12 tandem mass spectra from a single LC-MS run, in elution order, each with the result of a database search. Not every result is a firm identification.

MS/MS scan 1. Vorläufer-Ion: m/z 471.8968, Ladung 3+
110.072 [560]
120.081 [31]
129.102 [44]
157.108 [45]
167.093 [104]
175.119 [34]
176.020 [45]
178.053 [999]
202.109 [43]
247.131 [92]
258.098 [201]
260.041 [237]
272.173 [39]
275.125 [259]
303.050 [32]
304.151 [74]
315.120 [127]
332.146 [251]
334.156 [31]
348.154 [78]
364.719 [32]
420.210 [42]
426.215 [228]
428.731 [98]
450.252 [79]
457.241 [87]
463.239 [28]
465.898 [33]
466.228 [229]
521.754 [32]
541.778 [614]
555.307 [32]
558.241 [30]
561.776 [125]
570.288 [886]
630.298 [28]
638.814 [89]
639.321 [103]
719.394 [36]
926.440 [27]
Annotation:
570.288,y9 2+
110.072,imm H
275.125,b2
466.228,parent-NH3 3+
426.215,y10 3+
561.776,y9-NH3 2+
639.321,y10 2+ isotope
428.731,y7 2+
247.131,a2
638.814,y10 2+
348.154,b5 2+
157.108,y1-H2O
272.173,y2
719.394,y6
175.119,y1
465.898,parent-H2O 3+
120.081,imm F
558.241,b4
630.298,y10-NH3 2+
Top candidate: HHPE[Carbamidomethyl]HFSGRPR (doubtful, 15%); or HH[Carbamidomethyl]PEHFSGRPR (doubtful, 15%)
Positional isomers that this scan does not fully resolve.

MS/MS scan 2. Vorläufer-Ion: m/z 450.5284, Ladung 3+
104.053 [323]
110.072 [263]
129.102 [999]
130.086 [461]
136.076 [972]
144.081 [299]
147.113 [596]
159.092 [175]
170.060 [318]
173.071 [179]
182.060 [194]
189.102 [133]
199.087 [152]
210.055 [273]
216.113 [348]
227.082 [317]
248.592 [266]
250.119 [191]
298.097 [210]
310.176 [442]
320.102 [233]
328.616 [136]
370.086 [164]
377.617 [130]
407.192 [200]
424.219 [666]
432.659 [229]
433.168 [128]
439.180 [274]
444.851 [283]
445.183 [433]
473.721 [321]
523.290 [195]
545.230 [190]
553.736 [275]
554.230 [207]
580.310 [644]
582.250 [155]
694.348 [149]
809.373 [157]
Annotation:
129.102,y1-H2O
136.076,imm Y
424.219,y3
580.310,y5
147.113,y1
130.086,y1-NH3
310.176,y2
445.183,parent-NH3 3+ isotope
216.113,a1
473.721,y8 2+
444.851,parent-NH3 3+
553.736,y9 2+
110.072,imm H
298.097,int. C[Carbamidomethyl]H
407.192,y3-NH3
523.290,y4
545.230,y9-NH3 2+
159.092,imm W
809.373,y7
694.348,y6
328.616,b4 2+
Top candidate: [Carbamidomethyl]-WC[Carbamidomethyl]HDNGVNYK (leaning, 75%); or WC[Carbamidomethyl]H[Carbamidomethyl]DNGVNYK (doubtful, 10%)
Positional isomers that this scan does not fully resolve.
Source protein: Fibronectin (FN1, P02751) | Organism: Homo sapiens

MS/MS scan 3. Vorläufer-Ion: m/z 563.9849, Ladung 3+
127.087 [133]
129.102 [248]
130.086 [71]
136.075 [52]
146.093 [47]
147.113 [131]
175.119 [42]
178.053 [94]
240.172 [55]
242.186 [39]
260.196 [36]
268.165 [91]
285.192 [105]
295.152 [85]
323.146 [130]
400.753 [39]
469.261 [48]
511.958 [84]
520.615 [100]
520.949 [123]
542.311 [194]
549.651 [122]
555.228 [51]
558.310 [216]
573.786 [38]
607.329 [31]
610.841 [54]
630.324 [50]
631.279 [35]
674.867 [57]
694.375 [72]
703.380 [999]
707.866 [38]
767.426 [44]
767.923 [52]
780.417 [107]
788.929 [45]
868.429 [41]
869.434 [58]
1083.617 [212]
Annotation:
703.380,y14 2+
129.102,y1-H2O
558.310,parent-NH3 3+
1083.617,y10
542.311,y10 2+
147.113,y1
323.146,int. GGAH
780.417,y15-NH3 2+
285.192,b2
268.165,b2-NH3
694.375,y14-H2O 2+
130.086,y1-NH3
674.867,y13 2+
610.841,y11 2+
788.929,y15 2+
242.186,y2-H2O
400.753,y7 2+
260.196,y2
607.329,b6
Top candidate: LK[Carbamyl]GGAHPGEGRVEVLK (leaning, 65%); or [Carbamyl]-LKGGAHPGEGRVEVLK (doubtful, 20%)
Positional isomers that this scan does not fully resolve.
Source protein: Lysyl oxidase homolog 3 (LOXL3, P58215) | Organism: Homo sapiens

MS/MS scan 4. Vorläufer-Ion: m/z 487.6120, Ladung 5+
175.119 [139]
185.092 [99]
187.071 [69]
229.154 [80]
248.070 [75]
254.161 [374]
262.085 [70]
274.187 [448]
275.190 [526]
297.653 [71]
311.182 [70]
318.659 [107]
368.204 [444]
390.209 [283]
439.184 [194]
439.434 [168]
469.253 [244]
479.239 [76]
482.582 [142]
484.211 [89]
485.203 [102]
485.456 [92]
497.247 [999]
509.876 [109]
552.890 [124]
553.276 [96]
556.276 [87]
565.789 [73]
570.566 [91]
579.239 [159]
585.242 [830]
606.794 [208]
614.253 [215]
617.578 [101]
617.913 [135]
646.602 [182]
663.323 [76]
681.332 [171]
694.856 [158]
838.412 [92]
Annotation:
497.247,b5
368.204,b4
254.161,b2
390.209,y3
469.253,a5
681.332,b7
175.119,y1
553.276,y4
484.211,parent-NH3 5+
663.323,b7-H2O
479.239,b5-H2O
297.653,b6 2+
311.182,b3
Top candidate: RPGGEPSPEGTTGQSYNQYSQR with a calcium ion in place of two protons (+37.947 Da) (unlocalised) (tentative, 40%)

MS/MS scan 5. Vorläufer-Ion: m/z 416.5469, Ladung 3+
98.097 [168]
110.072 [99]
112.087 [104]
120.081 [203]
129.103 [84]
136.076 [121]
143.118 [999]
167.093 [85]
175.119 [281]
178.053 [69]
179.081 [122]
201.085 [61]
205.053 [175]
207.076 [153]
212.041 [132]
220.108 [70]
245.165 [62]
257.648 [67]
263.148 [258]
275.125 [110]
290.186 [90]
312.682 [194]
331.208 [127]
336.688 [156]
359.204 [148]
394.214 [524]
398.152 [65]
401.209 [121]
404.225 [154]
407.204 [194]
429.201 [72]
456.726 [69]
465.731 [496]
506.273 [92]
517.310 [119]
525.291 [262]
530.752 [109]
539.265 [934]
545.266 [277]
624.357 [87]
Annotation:
175.119,y1
120.081,imm F
359.204,y3
275.125,b2
112.087,imm R-NH3
110.072,imm H
506.273,y4
429.201,b4
Top candidate: HHPGIAEFPSR (leaning, 80%)

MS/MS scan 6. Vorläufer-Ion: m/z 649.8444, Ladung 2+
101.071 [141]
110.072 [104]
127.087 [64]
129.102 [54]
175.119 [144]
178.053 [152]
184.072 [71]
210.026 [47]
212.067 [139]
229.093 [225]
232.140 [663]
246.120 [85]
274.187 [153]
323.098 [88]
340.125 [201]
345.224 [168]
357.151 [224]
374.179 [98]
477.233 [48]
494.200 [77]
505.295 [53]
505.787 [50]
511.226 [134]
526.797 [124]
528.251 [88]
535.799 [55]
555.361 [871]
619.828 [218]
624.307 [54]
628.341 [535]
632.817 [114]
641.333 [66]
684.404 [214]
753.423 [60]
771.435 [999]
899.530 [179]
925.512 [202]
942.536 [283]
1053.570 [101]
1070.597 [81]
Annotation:
771.435,y7
555.361,y5
232.140,y2
942.536,y8
229.093,b2
357.151,b3
684.404,y6
925.512,y8-NH3
340.125,b3-NH3
345.224,y3
175.119,y1
101.071,imm Q
212.067,b2-NH3
511.226,b4-NH3
526.797,y9-H2O 2+
1053.570,y9-NH3
528.251,b4
1070.597,y9
641.333,parent-NH3 2+
753.423,y7-H2O
535.799,y9 2+
Top candidate: NNQK[Carbamyl]SEPLIGR (fairly confident, 90%)
Molecular formula: C53H91N19O19 | Source protein: Fibronectin (FN1, P02751) | Organism: Homo sapiens

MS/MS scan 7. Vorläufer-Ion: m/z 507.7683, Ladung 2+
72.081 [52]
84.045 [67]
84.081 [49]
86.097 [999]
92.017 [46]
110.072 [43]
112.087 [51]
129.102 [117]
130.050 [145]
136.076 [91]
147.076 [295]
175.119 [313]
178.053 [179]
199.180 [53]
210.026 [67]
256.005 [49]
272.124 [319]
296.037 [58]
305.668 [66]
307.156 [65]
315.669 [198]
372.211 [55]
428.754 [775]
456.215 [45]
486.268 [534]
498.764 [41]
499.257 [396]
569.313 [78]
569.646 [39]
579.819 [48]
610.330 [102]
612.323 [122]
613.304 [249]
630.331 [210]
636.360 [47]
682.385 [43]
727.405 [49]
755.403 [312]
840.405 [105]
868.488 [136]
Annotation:
86.097,imm L/I
428.754,y7 2+
499.257,parent-NH3 2+
272.124,b2
175.119,y1
613.304,y5-NH3
630.331,y5
315.669,y5 2+
612.323,y5-H2O
307.156,y5-NH3 2+
372.211,y6 2+
112.087,imm R-NH3
498.764,parent-H2O 2+
Top candidate: [Carbamyl]-DLLPSRDR (fairly confident, 85%)
Molecular formula: C41H71N15O15 | Source protein: Fibrinogen alpha chain (FGA, P02671) | Organism: Homo sapiens

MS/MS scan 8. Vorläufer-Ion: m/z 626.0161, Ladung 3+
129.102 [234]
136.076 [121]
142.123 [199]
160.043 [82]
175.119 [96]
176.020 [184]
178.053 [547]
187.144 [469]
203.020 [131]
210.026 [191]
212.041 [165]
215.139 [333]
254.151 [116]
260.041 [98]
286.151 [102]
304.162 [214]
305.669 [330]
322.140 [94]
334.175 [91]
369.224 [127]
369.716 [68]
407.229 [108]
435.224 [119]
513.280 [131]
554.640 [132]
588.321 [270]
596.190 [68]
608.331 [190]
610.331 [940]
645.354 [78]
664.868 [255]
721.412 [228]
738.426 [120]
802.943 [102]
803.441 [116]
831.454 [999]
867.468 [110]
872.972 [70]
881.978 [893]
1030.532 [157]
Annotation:
831.454,y14 2+
610.331,y6
881.978,y15 2+
187.144,a2
215.139,b2
305.669,y6 2+
588.321,y15 3+
664.868,y11 2+
721.412,y12 2+
608.331,y10 2+
1030.532,y9
554.640,y14 3+
513.280,y5
369.224,y3
136.076,imm Y
738.426,y7
435.224,b4
254.151,b3-H2O
803.441,b14 2+ isotope
867.468,y8
407.229,a4
802.943,b14 2+
175.119,y1
322.140,int. TGY
334.175,int. GYI
872.972,y15-H2O 2+
369.716,y7 2+
Top candidate: ITGYIIK[Carbamidomethyl]YEKPGSPPR (leaning, 75%)

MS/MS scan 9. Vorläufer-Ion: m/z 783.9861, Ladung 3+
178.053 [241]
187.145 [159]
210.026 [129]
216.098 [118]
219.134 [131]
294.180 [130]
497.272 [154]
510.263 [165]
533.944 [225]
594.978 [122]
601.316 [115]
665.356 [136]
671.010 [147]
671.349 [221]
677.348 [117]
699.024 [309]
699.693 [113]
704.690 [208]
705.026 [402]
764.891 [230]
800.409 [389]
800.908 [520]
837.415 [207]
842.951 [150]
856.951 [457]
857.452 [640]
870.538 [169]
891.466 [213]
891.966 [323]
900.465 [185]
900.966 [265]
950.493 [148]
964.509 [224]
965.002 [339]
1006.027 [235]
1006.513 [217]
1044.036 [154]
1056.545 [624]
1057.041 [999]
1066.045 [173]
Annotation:
837.415,y8
950.493,y9
665.356,y6
294.180,y2
Top candidate: QGENGQM[Oxidation]MSC[Carbamidomethyl]TC[Carbamidomethyl]LGN[Deamidated]GKGEFK (doubtful, 30%); or QGENGQMM[Oxidation]SC[Carbamidomethyl]TC[Carbamidomethyl]LGN[Deamidated]GKGEFK (doubtful, 25%)
Positional isomers that this scan does not fully resolve.

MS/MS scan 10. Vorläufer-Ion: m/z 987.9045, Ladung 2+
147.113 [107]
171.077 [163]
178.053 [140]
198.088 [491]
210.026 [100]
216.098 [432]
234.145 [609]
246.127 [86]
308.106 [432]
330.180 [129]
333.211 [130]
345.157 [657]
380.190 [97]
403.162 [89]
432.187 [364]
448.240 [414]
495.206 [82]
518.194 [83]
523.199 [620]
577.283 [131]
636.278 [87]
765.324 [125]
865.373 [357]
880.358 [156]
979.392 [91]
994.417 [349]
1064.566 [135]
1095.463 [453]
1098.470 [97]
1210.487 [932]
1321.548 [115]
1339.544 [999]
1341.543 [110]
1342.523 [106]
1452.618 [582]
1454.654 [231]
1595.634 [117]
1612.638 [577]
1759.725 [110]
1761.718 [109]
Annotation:
1339.544,y11
1210.487,y10
345.157,b3-H2O
523.199,b4
234.145,y2
1452.618,y12
1612.638,y13
198.088,b2-H2O
1095.463,y9
216.098,b2
308.106,int. FC[Carbamidomethyl]
448.240,y4
865.373,y7
994.417,y8
880.358,b7
577.283,y5
333.211,y3
765.324,b6
1595.634,y13-NH3
1759.725,y14
147.113,y1
979.392,parent-NH3 2+
403.162,int. C[Carbamidomethyl]LE
636.278,b5
518.194,int. C[Carbamidomethyl]LED
495.206,a4
Top candidate: [Carbamidomethyl]-ASFC[Carbamidomethyl]LEDTEC[Carbamidomethyl]QEDVSK (leaning, 70%)

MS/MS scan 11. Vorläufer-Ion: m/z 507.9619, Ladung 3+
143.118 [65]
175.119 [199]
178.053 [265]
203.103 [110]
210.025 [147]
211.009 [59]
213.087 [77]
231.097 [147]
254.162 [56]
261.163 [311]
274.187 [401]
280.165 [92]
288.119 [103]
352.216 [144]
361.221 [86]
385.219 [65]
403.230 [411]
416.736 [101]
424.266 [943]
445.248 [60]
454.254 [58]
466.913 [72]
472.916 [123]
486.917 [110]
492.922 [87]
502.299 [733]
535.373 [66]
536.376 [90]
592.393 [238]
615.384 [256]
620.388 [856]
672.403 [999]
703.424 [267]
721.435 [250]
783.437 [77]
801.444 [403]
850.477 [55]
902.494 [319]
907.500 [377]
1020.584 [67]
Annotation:
672.403,y6
424.266,b3
620.388,b5
502.299,y4
403.230,y3
801.444,y7
274.187,y2
907.500,b8
902.494,y8
261.163,b4 2+
703.424,b6-H2O
615.384,y5
721.435,b6
592.393,a5
175.119,y1
231.097,int. TE
352.216,b6-H2O 2+
203.103,int. TE-CO
288.119,int. TEG
416.736,b7-H2O 2+
361.221,b6 2+
213.087,int. TE-H2O
783.437,y7-H2O
1020.584,b9
385.219,y3-H2O
445.248,b8-H2O 2+
454.254,b8 2+
850.477,b7
Top candidate: [Carbamidomethyl]-RPLPVTEGLVEVR (leaning, 70%)

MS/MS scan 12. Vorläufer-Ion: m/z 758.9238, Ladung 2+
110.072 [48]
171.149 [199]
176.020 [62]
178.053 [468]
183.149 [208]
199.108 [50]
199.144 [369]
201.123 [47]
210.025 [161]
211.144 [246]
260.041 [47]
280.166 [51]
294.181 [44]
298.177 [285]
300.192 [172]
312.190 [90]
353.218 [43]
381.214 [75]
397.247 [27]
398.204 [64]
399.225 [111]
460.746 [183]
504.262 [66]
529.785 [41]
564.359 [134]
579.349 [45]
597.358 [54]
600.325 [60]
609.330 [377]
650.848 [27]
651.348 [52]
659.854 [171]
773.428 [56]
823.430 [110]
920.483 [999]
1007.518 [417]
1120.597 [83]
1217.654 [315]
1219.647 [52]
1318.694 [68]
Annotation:
920.483,y8
1007.518,y9
609.330,y11 2+
199.144,b2
1217.654,y11
298.177,int. VTP
211.144,int. PL
183.149,int. PL-CO
171.149,a2
460.746,y8 2+
300.192,b3
659.854,y12 2+
399.225,int. TPLS
823.430,y7
312.190,int. TPL
1120.597,y10
1318.694,y12
504.262,y9 2+
398.204,y3
600.325,y11-H2O 2+
597.358,b6
280.166,int. VTP-H2O
199.108,int. TP
110.072,imm H
201.123,int. VT
579.349,b6-H2O
294.181,int. TPL-H2O
397.247,b4
650.848,y12-H2O 2+
Top candidate: VVTPLSPPTNLHLE (confident, 99%)
Molecular formula: C69H113N17O21 | Source protein: Fibronectin (FN1, P02751) | Organism: Homo sapiens | Specificity: one end was not made by the enzyme

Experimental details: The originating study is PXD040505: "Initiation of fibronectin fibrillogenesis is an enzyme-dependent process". Taxonomy: Homo sapiens. The digestion used trypsin. Note that fragmentation was by HCD.